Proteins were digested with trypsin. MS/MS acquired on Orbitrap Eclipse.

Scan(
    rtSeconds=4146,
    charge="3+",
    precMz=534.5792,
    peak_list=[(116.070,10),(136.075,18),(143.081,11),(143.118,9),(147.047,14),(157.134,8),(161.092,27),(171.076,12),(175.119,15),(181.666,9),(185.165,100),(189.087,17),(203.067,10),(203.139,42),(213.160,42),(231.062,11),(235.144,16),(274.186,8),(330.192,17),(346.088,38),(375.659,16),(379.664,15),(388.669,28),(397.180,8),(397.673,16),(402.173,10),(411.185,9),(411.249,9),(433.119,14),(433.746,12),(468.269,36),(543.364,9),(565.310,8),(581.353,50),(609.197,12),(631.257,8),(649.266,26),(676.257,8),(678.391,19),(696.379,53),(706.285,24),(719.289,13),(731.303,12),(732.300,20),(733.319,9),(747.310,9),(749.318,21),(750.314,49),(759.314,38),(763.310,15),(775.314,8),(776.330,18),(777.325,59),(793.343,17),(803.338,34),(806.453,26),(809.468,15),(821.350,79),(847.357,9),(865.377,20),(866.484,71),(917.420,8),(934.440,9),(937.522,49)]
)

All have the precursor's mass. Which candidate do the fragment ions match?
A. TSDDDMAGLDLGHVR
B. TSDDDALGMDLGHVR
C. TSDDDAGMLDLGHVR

The answer is TSDDDMAGLDLGHVR, option A.

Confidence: near certain
Ions assigned: a2 (161.092), b2-H2O (171.076), y1 (175.119), b2 (189.087), y2 (274.186), int DDD (346.088), y3 (411.249), int SDDD (433.119), y8^2 (433.746), y4 (468.269), y5 (581.353), y6 (696.379), y7 (809.468), y8 (866.484), y9 (937.522)